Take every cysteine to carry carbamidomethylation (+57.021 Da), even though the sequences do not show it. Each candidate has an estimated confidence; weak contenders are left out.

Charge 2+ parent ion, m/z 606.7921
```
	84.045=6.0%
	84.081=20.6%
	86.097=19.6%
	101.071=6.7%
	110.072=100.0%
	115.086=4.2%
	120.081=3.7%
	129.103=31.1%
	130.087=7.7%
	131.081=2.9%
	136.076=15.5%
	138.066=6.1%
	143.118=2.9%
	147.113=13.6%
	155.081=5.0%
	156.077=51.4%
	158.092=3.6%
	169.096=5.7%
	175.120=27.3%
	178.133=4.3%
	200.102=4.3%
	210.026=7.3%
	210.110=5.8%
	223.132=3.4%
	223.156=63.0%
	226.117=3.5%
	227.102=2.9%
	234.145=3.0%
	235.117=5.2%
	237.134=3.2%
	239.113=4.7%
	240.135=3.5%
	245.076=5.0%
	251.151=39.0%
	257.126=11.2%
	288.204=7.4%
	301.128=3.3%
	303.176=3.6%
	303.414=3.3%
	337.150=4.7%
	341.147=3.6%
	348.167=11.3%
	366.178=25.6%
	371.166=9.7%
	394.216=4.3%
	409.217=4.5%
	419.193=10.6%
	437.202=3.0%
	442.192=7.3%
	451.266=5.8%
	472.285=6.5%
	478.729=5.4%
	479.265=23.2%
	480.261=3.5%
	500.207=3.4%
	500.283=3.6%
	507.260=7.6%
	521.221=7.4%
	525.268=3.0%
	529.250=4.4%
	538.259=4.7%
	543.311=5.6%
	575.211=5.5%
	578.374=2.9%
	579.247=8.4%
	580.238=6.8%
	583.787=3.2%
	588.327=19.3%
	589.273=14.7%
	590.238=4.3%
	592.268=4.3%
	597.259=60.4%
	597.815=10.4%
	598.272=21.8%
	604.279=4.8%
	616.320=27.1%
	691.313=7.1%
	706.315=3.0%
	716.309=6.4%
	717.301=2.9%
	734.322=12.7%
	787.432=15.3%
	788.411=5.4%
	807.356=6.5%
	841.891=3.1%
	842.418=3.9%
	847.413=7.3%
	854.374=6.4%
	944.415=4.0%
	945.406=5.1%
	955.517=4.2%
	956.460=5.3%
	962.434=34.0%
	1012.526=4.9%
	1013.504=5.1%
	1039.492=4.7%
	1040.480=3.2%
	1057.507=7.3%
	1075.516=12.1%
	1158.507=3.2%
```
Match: HIDIHPENTH
Certainty: 0.99
Alternatives: none
Mods: none
Share of listed intensity explained: 63%
Bond coverage: 9 of 9
Stretches of unproven order: none
Assignments: immonium E-H2O (84.045) | immonium L/I (86.097) | immonium H (110.072) | y1-H2O (138.066) | y1 (156.077) | a2 (223.156) | PE internal (227.102) | y2-H2O (239.113) | b2 (251.151) | y2 (257.126) | PEN internal (341.147) | b3-H2O (348.167) | b3 (366.178) | y3 (371.166) | PENT internal (442.192) | a4 (451.266) | b8^2 (478.729) | b4 (479.265) | y4 (500.207) | b9^2 (529.250) | y9^2 (538.259) | y5-H2O (579.247) | y5-NH3 (580.238) | a5 (588.327) | y5 (597.259) | parent-NH3^2 (598.272) | b5 (616.320) | y6-H2O (716.309) | y6-NH3 (717.301) | y6 (734.322) | b7 (842.418) | y7 (847.413) | y8-H2O (944.415) | y8-NH3 (945.406) | b8 (956.460) | y8 (962.434) | b9-H2O (1039.492) | b9-NH3 (1040.480) | b9 (1057.507) | y9 (1075.516)

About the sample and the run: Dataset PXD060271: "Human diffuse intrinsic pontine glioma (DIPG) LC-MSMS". The origin of the sample is Homo sapiens. The peptides come from proteins digested with trypsin. Tandem mass spectra were obtained on Q Exactive HF by means of HCD fragmentation.